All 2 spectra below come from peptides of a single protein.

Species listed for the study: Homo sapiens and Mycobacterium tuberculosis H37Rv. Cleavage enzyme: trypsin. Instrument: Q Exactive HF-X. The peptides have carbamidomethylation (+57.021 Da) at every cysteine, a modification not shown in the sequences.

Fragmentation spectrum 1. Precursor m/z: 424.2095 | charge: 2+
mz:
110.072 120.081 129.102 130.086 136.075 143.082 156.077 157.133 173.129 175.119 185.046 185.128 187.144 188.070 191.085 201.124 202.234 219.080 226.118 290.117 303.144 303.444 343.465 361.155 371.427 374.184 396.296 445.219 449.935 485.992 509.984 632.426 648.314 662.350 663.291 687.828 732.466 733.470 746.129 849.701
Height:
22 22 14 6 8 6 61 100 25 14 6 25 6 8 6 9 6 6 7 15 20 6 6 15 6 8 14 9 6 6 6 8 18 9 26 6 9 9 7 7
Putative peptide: AISMAAFH - 99%
Peak assignments:
156.077,y1
303.144,y2
374.184,y3
445.219,y4
663.291,y6
185.128,b2
157.133,a2
143.082,AA internal
173.129,IS-CO internal
191.085,SM-CO internal
201.124,IS internal
219.080,SM internal
290.117,SMA internal
361.155,SMAA internal
110.072,imm. H
120.081,imm. F

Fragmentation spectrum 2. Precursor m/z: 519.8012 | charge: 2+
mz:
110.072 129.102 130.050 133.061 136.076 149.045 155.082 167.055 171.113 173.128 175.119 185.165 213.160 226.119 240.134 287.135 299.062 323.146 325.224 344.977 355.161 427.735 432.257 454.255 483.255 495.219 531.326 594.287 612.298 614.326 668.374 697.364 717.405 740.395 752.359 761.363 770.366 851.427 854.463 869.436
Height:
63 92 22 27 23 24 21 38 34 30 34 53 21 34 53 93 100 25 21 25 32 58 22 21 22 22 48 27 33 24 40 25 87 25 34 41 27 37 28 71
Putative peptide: IGTVGKPVPGN - 99%
Peak assignments:
133.061,y1
287.135,y3
483.255,y5
668.374,y7
171.113,b2
454.255,y10-H2O++

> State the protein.
Long-chain-fatty-acid--CoA ligase FadD15 (fadD15, O53521, Mycobacterium tuberculosis).

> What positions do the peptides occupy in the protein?
AISMAAFH (240-247), IGTVGKPVPGN (394-404).

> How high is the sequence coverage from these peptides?
3% (19 of 600 residues).